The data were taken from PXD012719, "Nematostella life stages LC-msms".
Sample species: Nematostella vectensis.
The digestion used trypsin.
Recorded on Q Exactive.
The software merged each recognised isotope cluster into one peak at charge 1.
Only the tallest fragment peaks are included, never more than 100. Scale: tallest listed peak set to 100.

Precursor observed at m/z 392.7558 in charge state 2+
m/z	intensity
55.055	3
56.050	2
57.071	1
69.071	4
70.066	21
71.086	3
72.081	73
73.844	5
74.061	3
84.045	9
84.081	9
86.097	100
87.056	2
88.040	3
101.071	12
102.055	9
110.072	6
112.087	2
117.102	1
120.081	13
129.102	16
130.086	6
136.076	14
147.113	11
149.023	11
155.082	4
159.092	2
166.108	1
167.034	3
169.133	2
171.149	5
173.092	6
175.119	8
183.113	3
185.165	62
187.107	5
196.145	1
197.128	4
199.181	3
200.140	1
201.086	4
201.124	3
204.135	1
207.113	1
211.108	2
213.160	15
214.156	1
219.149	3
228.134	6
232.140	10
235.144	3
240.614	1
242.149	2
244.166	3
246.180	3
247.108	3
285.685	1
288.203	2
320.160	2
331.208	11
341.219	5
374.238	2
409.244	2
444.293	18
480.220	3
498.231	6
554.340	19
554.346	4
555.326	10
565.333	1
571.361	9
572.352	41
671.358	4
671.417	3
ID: LVQLVGR
ID confidence: 98%
Mods: none; Elemental formula: C35H65N11O9; Intensity explained: 60%; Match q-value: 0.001; Source protein: Ethylmalonyl-CoA decarboxylase (NEMVEDRAFT_v1g227269, A7SJU2); Residues: 131-137; Organism: Nematostella vectensis; Precursor neutral mass: 783.497 Da
Assigned peaks: {"Imm-V": 72.081, "Imm-Q-NH3": 84.045, "Imm-L/I": 86.097, "Imm-Q": 101.071, "Imm-R-NH3": 112.087, "y1": 175.119, "a2": 185.165, "int VQ-CO": 200.140, "b2": 213.160, "int QL-CO": 214.156, "int VQ": 228.134, "y2": 232.140, "int QL": 242.149, "y3": 331.208, "b3": 341.219, "y4": 444.293, "y5-NH3": 555.326, "y5": 572.352, "y6": 671.417}